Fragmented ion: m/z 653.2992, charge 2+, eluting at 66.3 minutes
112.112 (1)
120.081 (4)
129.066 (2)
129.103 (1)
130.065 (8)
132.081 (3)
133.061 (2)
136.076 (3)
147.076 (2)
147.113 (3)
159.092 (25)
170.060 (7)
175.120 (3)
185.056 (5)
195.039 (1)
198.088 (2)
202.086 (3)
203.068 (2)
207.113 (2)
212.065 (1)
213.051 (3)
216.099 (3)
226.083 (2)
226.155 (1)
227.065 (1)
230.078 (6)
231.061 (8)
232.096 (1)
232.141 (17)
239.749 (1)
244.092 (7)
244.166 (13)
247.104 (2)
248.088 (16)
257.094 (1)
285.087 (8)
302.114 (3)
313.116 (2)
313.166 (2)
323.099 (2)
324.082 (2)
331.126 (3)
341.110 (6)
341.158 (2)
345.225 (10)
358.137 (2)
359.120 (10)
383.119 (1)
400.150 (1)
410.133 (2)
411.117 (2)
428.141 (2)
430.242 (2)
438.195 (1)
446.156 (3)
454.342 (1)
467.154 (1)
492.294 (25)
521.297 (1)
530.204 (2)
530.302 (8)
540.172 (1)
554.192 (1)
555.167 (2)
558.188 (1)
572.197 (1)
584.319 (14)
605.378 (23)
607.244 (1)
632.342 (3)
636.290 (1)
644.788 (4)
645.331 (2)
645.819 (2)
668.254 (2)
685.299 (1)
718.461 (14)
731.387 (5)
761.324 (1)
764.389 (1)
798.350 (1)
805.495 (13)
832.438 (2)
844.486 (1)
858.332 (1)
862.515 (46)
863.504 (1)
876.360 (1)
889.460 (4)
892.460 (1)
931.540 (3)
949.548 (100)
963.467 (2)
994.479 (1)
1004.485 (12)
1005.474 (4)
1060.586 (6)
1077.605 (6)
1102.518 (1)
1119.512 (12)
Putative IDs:
#1 WDN[Deamidated]GTFPGWPK | 0.99
PTMs: deamidation on N3; Chemical formula: C63H80N14O17; Calculated mass: 1304.5826 Da; Precursor error: +1.0 ppm; Share of listed intensity explained: 19%; Backbone bonds with an ion: 9 of 10; Neutral mass: 1304.584 Da; Order taken from the database: P7-G8
Fragment ions:
- 159.092: W immonium
- 584.319: y5
- 244.166: y2
- 1004.485: y9
- 1119.512: y10
- 731.387: y6
- 889.460: y8
- 120.081: F immonium
- 644.788: p-NH3^2+
- 147.113: y1
- 302.114: b2
- 832.438: y7
- 430.242: y3
- 558.188: b5-NH3
- 129.103: y1-H2O
- 876.360: b8
- 226.155: y2-H2O

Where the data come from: The sample was obtained from Mus musculus. Conditions of this sample: material: primary myoblasts; genotype: floxed control (Tnf flox); time: 2 days differentiation; extract: nuclear protein fraction. Proteins were subjected to digestion with trypsin. Instrument: Orbitrap Exploris 480, HCD.